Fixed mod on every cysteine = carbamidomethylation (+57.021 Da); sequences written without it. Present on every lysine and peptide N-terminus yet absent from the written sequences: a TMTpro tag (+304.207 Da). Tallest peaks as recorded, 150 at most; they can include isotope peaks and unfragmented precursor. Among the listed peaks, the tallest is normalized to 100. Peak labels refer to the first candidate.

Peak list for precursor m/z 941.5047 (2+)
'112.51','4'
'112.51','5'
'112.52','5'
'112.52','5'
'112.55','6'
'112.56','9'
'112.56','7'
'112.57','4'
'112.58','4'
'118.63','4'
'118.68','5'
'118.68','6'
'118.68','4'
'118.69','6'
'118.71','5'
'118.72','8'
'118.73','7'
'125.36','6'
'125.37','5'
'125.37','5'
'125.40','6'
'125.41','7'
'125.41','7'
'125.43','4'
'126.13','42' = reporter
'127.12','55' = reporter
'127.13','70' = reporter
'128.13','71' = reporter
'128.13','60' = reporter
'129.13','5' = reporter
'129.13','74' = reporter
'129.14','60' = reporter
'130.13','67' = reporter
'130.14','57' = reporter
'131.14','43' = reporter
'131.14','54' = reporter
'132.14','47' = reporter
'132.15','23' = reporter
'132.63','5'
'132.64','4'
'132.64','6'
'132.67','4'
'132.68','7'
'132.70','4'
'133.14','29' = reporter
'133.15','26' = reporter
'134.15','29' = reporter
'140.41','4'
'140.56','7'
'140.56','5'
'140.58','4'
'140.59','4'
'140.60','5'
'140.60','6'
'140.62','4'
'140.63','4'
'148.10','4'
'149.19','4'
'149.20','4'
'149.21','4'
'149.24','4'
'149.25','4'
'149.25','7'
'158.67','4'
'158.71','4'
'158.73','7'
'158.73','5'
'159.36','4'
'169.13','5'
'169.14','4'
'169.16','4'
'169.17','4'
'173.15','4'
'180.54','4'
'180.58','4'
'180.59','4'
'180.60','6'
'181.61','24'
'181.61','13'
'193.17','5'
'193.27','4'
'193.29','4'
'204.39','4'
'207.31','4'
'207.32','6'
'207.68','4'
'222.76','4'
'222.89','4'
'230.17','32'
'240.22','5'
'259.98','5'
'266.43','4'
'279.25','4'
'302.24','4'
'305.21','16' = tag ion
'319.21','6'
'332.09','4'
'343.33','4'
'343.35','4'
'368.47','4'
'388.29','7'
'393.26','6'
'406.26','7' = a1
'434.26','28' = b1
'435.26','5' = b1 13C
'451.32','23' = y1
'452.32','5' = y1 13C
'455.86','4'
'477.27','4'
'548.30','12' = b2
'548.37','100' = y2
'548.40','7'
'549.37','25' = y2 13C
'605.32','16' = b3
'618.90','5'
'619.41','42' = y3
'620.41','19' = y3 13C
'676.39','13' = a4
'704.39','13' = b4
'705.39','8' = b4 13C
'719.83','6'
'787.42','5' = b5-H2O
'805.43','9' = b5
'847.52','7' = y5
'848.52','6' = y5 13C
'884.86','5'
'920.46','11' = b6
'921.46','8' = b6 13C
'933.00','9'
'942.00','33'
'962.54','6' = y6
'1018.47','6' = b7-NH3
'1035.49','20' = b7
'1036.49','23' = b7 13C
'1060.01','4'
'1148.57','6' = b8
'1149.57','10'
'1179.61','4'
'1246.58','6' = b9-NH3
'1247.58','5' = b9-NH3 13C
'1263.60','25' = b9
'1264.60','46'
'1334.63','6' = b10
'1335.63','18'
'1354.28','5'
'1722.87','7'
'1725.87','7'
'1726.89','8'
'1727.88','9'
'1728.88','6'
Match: ENGVTDDLDAPK, confident, 99%
Modifications: only the fixed ones
Formula: C68[13C]14H134N16[15N]4O29
Theoretical neutral mass: 1880.9977 Da
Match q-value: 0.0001
Protein match: ATP-dependent RNA helicase DDX50 (DDX50, Q9BQ39)
Position in protein: 49-60
Organism: Homo sapiens
Neutral mass: 1880.995 Da
Order taken from the database: none

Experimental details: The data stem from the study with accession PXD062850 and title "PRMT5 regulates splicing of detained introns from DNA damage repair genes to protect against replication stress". The analysed material came from Homo sapiens. The sample: material: Merkel cell carcinoma cells. The protease used was trypsin. Instrument and fragmentation method: Orbitrap Eclipse, HCD.